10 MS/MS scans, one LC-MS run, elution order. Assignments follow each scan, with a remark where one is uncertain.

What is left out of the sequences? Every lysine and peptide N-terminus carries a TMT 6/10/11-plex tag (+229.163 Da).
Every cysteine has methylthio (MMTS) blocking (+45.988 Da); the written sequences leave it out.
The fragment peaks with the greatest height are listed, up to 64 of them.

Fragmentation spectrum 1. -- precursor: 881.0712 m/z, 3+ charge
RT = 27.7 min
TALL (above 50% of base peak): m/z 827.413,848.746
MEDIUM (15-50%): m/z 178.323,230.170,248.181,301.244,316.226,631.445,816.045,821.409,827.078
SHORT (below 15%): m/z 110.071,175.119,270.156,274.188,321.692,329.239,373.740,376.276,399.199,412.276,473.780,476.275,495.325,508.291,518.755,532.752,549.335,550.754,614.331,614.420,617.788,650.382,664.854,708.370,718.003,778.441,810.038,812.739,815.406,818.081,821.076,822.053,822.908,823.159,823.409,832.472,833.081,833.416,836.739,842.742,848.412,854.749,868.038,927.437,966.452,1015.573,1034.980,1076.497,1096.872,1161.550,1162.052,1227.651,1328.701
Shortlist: {"VM[Oxidation]HTQCHSTPDS[Phospho]AEDVRK": 0.99}
Calculated mass: 2640.1901 Da | From protein: Alpha-2-HS-glycoprotein (Ahsg, P29699)
Peak identities:
ion	m/z
y1 +K	376.276
y3 +VR	631.445
y3 2+	316.226
y4 2+ +D	373.740
y6 2+ +AE	473.780
b1 +V	329.239
b2 +M[Oxidation]	476.275
y3-NH3	614.420
y7-H3PO4	1015.573
y7-H3PO4 2+	508.291
y9-H3PO4	1227.651
y9-H3PO4 2+	614.331
y10-H3PO4	1328.701
y10-H3PO4 2+	664.854
y11-H3PO4 2+	708.370
b2-CH4SO	412.276
b3-CH4SO	549.335
b4-CH4SO	650.382
b5-CH4SO	778.441
b6-CH4SO	927.437
a1	301.244
precursor-H3PO4 3+	848.412
immonium H	110.071
whole tag	230.170

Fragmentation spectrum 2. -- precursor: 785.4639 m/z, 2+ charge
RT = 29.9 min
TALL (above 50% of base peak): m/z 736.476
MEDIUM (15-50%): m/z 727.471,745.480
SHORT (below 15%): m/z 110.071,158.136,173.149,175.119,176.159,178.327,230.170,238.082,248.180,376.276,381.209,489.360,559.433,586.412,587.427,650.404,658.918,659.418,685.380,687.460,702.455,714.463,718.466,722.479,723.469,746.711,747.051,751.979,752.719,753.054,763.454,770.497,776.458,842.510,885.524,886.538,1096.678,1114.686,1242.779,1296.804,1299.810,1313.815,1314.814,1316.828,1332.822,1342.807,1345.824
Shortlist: {"KDT[Phospho]TPIK": 0.98}
Calculated mass: 1568.9147 Da | From protein: Titin (Ttn, A2ASS6)
Peak identities:
ion	m/z
y1 +K	376.276
y2 +I	489.360
y3 +P	586.412
y4 +T	687.460
b1 +K	587.427
b2 +D	702.455
y5-H3PO4	770.497
y6-H3PO4	885.524
b4-H3PO4	886.538
b6-H3PO4	1096.678
a1	559.433
precursor-H3PO4 2+	736.476
precursor-H2O 2+	776.458
whole tag	230.170

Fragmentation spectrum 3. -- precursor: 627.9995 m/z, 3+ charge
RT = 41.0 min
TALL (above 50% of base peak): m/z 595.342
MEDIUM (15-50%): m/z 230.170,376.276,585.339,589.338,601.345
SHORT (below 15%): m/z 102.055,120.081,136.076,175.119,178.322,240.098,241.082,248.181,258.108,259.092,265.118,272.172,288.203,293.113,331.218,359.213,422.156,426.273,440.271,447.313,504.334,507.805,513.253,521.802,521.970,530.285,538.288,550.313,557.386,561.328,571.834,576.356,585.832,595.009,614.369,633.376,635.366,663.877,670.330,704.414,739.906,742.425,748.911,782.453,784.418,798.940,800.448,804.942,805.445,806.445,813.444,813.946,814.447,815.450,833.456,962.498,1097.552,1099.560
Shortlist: {"EKYYGAVGST[Phospho]LR": 0.55, "EKYYGAVGS[Phospho]TLR": 0.45}
These differ only in where the modification sits.
From protein: Titin (Ttn, A2ASS6)
Peak identities for the first candidate:
ion	m/z
y1 +R	175.119
y2 +L	288.203
b1 +E	359.213
b3 2+ +KY	440.271
b4 2+ +Y	521.802
b5 2+ +G	550.313
b6 2+ +A	585.832
b7 2+ +V	635.366
b8 2+ +G	663.877
y8-H3PO4	742.425
b10-H3PO4 2+	748.911
a1	331.218
precursor-H3PO4 3+	595.342
immonium E	102.055
immonium Y	136.076
whole tag	230.170

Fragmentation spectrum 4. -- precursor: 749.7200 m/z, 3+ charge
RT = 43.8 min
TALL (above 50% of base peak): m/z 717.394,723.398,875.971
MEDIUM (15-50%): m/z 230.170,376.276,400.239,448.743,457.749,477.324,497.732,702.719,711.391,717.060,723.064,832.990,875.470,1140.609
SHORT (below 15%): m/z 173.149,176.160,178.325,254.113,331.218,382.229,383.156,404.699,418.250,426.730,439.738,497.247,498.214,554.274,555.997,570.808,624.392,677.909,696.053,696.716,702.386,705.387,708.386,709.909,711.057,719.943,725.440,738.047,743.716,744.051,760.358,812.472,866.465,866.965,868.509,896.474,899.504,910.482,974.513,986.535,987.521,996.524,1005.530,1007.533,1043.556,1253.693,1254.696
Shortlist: {"TS[Phospho]PGRADLPGSSSTFTK": 0.99}
Calculated mass: 2246.1350 Da | From protein: Sorbin and SH3 domain-containing protein 2 (Sorbs2, Q3UTJ2)
Peak identities:
ion	m/z
y1 +K	376.276
y2 +T	477.324
y3 +F	624.392
y4 +T	725.440
y5 +S	812.472
y6 +S	899.504
y7 +S	986.535
y8 +G	1043.556
y9 +P	1140.609
y9 2+	570.808
y10 +L	1253.693
y15 2+	875.470
b1 +T	331.218
b2 +S[Phospho]	498.214
b5 2+ +PGR	404.699
b7 2+ +AD	497.732
b8 2+ +L	554.274
y15-H2O 2+	866.465
y15-NH3 2+	866.965
b2-H3PO4	400.239
b7-H3PO4	896.474
b7-H3PO4 2+	448.743
precursor-H3PO4 3+	717.060
precursor-H2O 3+	743.716
precursor-NH3 3+	744.051
int PGRAD	497.247
whole tag	230.170
y10 isotope	1254.696

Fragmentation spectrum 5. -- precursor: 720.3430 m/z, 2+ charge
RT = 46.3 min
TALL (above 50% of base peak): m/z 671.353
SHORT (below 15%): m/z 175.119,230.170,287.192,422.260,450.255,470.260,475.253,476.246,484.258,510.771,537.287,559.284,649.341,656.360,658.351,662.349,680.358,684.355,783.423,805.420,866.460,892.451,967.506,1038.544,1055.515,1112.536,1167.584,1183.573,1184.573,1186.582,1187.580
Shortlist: {"GYSFVT[Phospho]TAER": 0.98}
Calculated mass: 1438.6697 Da
Peak identities:
ion	m/z
y1 +R	175.119
y4 +TAE	476.246
b1 +G	287.192
b2 +Y	450.255
b3 +S	537.287
b4 +F	684.355
b5 +V	783.423
y5-H3PO4	559.284
y6-H3PO4	658.351
y7-H3PO4	805.420
y8-H3PO4	892.451
y9-H3PO4	1055.515
b6-H3PO4	866.460
b7-H3PO4	967.506
b8-H3PO4	1038.544
b9-H3PO4	1167.584
a2	422.260
a4	656.360
precursor-H3PO4 2+	671.353
whole tag	230.170

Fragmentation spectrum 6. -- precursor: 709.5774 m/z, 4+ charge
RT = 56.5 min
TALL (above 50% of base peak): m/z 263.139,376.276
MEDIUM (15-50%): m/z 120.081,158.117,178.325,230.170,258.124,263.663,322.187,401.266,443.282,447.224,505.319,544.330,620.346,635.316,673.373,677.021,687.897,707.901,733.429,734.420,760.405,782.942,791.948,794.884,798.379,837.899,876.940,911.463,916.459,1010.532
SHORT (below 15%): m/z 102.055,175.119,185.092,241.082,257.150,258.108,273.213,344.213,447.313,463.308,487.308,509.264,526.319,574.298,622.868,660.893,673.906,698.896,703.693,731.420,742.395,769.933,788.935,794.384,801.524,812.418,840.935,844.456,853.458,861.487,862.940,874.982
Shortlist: {"NVTESSS[Phospho]FSGGDNPHVLYSPEFR": 0.50, "NVTESS[Phospho]SFSGGDNPHVLYSPEFR": 0.40}
These differ only in where the modification sits.
From protein: Myelin-associated glycoprotein (Mag, P20917)
Peak identities for the first candidate:
ion	m/z
y1 +R	175.119
y2 +F	322.187
y5 +SPE	635.316
y6 +Y	798.379
y7 +L	911.463
y8 +V	1010.532
y9 2+ +H	574.298
y14 2+	794.384
y15 2+ +S	837.899
b1 +N	344.213
b2 +V	443.282
b3 +T	544.330
b4 +E	673.373
b5 +S	760.405
b3-H2O	526.319
b5-H2O	742.395
b7-H3PO4	916.459
immonium E	102.055
immonium F	120.081
whole tag	230.170
y14 2+ isotope	794.884

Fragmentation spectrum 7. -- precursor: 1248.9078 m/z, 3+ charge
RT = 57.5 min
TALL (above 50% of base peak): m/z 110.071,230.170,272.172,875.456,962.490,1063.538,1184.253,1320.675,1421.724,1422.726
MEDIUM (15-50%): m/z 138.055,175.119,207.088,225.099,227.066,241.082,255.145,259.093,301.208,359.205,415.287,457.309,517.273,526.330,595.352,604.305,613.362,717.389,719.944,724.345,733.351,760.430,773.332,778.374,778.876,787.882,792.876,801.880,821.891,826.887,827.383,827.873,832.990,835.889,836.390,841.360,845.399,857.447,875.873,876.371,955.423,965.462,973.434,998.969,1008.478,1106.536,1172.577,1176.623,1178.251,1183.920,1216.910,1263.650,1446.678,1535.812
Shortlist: {"ARS[Phospho]SFDSS[Phospho]TAENHSLSGSLTGSLTGSTLSSASPR": 0.25, "ARS[Phospho]SFDS[Phospho]STAENHSLSGSLTGSLTGSTLSSASPR": 0.20, "ARSS[Phospho]FDSS[Phospho]TAENHSLSGSLTGSLTGSTLSSASPR": 0.10, "ARS[Phospho]SFDSST[Phospho]AENHSLSGSLTGSLTGSTLSSASPR": 0.10, "something unlisted": 0.35}
These differ only in where the modification sits.
Peak identities for the first candidate:
ion	m/z
y1 +R	175.119
y2 +P	272.172
y3 +S	359.205
y5 +SA	517.273
y6 +S	604.305
y7 +L	717.389
y10 +GST	962.490
y11 +T	1063.538
y12 +L	1176.623
y13 +S	1263.650
y14 +G	1320.675
y15 +T	1421.724
b1 +A	301.208
b2 +R	457.309
b6	973.434
y2-NH3	255.145
b3-H3PO4	526.330
b4-H3PO4	613.362
b5-H3PO4	760.430
b6-H3PO4	875.456
b6-H2O	955.423
b13-H3PO4 2+	841.360
int HS-H2O	207.088
int HS	225.099
immonium H	110.071
whole tag	230.170
y15 isotope	1422.726

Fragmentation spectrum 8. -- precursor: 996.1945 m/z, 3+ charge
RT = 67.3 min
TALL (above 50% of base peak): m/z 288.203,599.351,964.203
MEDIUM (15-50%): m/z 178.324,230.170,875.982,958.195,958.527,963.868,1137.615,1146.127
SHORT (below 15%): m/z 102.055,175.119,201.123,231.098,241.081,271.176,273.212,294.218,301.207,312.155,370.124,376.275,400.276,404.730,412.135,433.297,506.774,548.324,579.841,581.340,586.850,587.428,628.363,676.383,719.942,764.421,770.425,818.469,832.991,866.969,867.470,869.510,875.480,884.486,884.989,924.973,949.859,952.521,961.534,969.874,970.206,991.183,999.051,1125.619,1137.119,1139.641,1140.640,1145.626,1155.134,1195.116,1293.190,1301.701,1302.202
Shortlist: {"AVNNAGISRPSRIS[Phospho]DAVAALDPVDLR": 0.35, "AVNNAGIS[Phospho]RPSRISDAVAALDPVDLR": 0.35, "AVNNAGISRPS[Phospho]RISDAVAALDPVDLR": 0.20}
These differ only in where the modification sits.
From protein: Myomesin 2 (Myom2, Q14BI5)
Peak identities for the first candidate:
ion	m/z
y1 +R	175.119
y2 +L	288.203
y5 +PVD	599.351
y11	1139.641
b1 +A	301.207
b2 +V	400.276
b4 +NN	628.363
b7 +AGI	869.510
y2-NH3	271.176
y5-H2O	581.340
b15-H3PO4 2+	875.480
b21-H3PO4 2+	1145.626
a1	273.212
int DPV	312.155
whole tag	230.170
b15-H3PO4 2+ isotope	875.982
y11 isotope	1140.640

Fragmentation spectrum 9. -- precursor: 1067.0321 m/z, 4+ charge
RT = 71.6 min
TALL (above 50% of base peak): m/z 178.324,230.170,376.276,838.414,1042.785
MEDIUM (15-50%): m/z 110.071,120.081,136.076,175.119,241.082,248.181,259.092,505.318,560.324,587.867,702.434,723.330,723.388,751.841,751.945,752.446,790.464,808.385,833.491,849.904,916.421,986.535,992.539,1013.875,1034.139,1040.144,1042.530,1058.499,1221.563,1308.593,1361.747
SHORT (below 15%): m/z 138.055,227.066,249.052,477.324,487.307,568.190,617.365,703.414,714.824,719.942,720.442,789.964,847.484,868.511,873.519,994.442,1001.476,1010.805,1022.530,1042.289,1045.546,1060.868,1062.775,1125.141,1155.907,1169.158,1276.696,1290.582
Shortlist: {"TASAYDYGYSHGLTDSSLLLEDYSSKLS[Phospho]PQTK": 0.75, "TASAYDYGYSHGLTDSSLLLEDYS[Phospho]SKLSPQTK": 0.10, "TASAYDYGYSHGLTDSSLLLEDYSS[Phospho]KLSPQTK": 0.10}
These differ only in where the modification sits.
From protein: Myomesin-1 (Myom1, Q62234)
Peak identities for the first candidate:
ion	m/z
y1 +K	376.276
y2 +T	477.324
y4 +PQ	702.434
b4	560.324
b5 +Y	723.388
b6 +D	838.414
b7 +Y	1001.476
b8 +G	1058.499
b9 +Y	1221.563
b10 +S	1308.593
b11 2+ +H	723.330
b12 2+ +G	751.841
b13 2+ +L	808.385
b15 2+ +TD	916.421
y10-H3PO4 2+	789.964
y11-H3PO4 2+	847.484
y16-H3PO4 2+	1125.141
y19-H3PO4 2+	1276.696
y21-H3PO4 2+	1361.747
b10-H2O	1290.582
b14-H2O 2+	849.904
b17-H2O 2+	994.442
precursor-H3PO4 4+	1042.530
precursor-NH3 4+	1062.775
immonium H	110.071
immonium Y	136.076
whole tag	230.170
y10-H3PO4 2+ isotope	790.464
precursor-H3PO4 4+ isotope	1042.785

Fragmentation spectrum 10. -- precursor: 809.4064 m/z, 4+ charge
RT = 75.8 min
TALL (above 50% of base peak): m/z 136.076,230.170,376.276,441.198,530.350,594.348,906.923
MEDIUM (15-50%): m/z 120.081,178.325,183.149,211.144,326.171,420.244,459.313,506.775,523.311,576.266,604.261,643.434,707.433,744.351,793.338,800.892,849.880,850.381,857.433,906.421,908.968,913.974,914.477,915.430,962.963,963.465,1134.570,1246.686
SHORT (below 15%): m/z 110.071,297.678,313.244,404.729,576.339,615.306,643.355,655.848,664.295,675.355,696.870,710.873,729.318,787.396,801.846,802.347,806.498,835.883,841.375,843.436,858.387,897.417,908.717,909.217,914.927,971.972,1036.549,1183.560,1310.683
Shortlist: {"RRSLGDMS[Phospho]DEELLLPIDDYLAM[Oxidation]K": 0.80, "RRS[Phospho]LGDMSDEELLLPIDDYLAM[Oxidation]K": 0.10}
These differ only in where the modification sits.
From protein: Titin (Ttn, A2ASS6)
Peak identities for the first candidate:
ion	m/z
y1 +K	376.276
y2 +M[Oxidation]	523.311
y3 +A	594.348
y3 2+	297.678
y4 +L	707.433
y9	1310.683
y9 2+	655.848
b9 2+	664.295
b11 2+ +EE	793.338
b12 2+ +L	849.880
b13 2+ +L	906.421
b14 2+ +L	962.963
y2-CH4SO	459.313
y3-CH4SO	530.350
y3-H2O	576.339
y4-CH4SO	643.434
y5-CH4SO	806.498
y7-CH4SO	1036.549
y9-CH4SO	1246.686
b9-H3PO4 2+	615.306
b11-H3PO4 2+	744.351
b12-H3PO4 2+	800.892
b12-NH3 2+	841.375
b13-H3PO4 2+	857.433
b13-H2O 2+	897.417
b14-H3PO4 2+	913.974
int PID	326.171
int PIDD	441.198
int PIDDY	604.261
immonium Y	136.076
whole tag	230.170
b12 2+ isotope	850.381
b13 2+ isotope	906.923
b14-H3PO4 2+ isotope	914.477
b14 2+ isotope	963.465

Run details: The sample was sourced from Mus musculus. Experimental condition: strain: C57BL/6J; material: quadriceps muscle; extract: TiO2 phosphopeptide enrichment (acetyl-lysine flow-through); sex: male; mixed groups: young, aged, aged + Corylin, pooled reference. Enzyme used for proteolysis: trypsin. Acquisition was done on Orbitrap Fusion Lumos.